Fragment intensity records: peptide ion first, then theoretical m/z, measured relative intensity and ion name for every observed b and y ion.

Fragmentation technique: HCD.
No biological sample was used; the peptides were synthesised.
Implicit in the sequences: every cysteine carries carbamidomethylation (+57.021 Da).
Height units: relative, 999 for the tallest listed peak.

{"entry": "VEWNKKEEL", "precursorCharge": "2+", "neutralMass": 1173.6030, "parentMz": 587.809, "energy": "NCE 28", "mass_to_charge": [132.102, 229.118, 261.145, 390.187, 415.198, 457.740, 473.753, 518.282, 522.261, 538.275, 646.377, 657.336, 760.420, 785.430, 914.473, 946.499, 1043.516, 1075.542], "relInt": [80, 609, 40, 20, 50, 60, 999, 180, 380, 569, 190, 30, 330, 70, 120, 759, 40, 110], "assignment": ["y1", "b2", "y2", "y3", "b3", "b7²⁺", "y7²⁺", "y4", "b8²⁺", "y8²⁺", "y5", "b5", "y6", "b6", "b7", "y7", "b8", "y8"]}

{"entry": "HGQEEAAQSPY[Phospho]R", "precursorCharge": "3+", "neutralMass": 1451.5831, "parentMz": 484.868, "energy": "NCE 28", "mass_to_charge": [175.119, 258.104, 291.119, 301.620, 326.638, 362.156, 452.189, 515.201, 581.231, 602.233, 652.269, 723.306, 730.292, 801.329, 851.364], "relInt": [70, 330, 170, 210, 180, 70, 220, 719, 579, 899, 999, 340, 60, 60, 150], "assignment": ["y1", "y3²⁺", "b5²⁺", "y4²⁺", "b6²⁺", "b7²⁺", "b4", "y3", "b5", "y4", "b6", "b7", "y5", "y6", "b8"]}

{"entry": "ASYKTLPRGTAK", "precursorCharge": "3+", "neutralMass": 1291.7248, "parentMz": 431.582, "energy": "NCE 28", "mass_to_charge": [147.113, 159.076, 218.150, 315.190, 319.198, 371.732, 376.219, 422.256, 450.235, 459.264, 486.303, 538.298, 551.282, 567.835, 573.817, 611.351, 629.373, 664.366, 742.457, 843.505, 971.600, 1075.589], "relInt": [256, 219, 24, 110, 24, 110, 24, 853, 24, 37, 999, 244, 49, 646, 451, 414, 378, 24, 122, 366, 24, 12], "assignment": ["y1", "b2", "y2", "y6²⁺", "y3", "y7²⁺", "y4", "y8²⁺", "b4", "b8²⁺", "y9²⁺", "b10²⁺", "b5", "y10²⁺", "b11²⁺", "y11²⁺", "y6", "b6", "y7", "y8", "y9", "b10"]}

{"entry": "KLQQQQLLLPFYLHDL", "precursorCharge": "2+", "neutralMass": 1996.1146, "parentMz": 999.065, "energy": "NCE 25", "mass_to_charge": [242.186, 370.245, 384.188, 497.272, 626.362, 660.335, 750.932, 754.421, 807.474, 814.446, 867.505, 876.004, 878.475, 904.456, 933.517, 935.017, 980.589, 1017.540, 1093.673, 1130.625, 1243.708, 1337.794, 1371.767, 1500.857], "relInt": [20, 50, 519, 160, 60, 130, 40, 70, 20, 20, 200, 490, 50, 999, 769, 60, 290, 310, 889, 90, 60, 60, 30, 50], "assignment": ["b2", "b3", "y3", "y4", "b5", "y5", "b12²⁺", "b6", "b13²⁺", "y13²⁺", "b7", "b14²⁺", "y14²⁺", "y7", "b15²⁺", "y15²⁺", "b8", "y8", "b9", "y9", "y10", "b11", "y11", "b12"]}

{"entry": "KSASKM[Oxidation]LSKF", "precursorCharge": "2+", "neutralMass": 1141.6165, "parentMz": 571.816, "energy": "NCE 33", "mass_to_charge": [166.086, 216.134, 287.171, 294.181, 374.203, 381.213, 425.229, 428.733, 489.276, 494.297, 502.298, 507.768, 762.418, 769.428, 849.450, 856.460, 927.497, 1014.529], "relInt": [175, 600, 75, 450, 125, 175, 125, 100, 999, 125, 175, 225, 325, 100, 575, 225, 474, 850], "assignment": ["y1", "b2", "b3", "y2", "b4", "y3", "b8²⁺", "y7²⁺", "b9²⁺", "y4", "b5", "y9²⁺", "b7", "y6", "b8", "y7", "y8", "y9"]}